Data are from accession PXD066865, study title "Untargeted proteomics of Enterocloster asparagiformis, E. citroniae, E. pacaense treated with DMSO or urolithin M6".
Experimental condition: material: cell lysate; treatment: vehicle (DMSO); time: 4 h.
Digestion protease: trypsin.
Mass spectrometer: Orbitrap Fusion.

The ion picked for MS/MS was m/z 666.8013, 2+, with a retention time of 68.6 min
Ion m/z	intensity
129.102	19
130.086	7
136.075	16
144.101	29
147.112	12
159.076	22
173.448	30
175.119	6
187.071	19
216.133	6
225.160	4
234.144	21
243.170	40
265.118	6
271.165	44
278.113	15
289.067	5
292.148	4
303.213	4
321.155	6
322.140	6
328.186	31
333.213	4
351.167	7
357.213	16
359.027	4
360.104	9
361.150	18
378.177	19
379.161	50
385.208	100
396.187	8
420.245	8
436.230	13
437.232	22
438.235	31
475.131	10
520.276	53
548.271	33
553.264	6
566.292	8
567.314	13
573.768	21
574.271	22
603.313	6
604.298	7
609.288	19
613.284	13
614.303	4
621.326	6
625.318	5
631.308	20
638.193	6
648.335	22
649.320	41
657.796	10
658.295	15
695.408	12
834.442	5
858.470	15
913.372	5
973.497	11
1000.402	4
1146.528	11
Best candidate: no confident match
Measured neutral mass: 1331.588 Da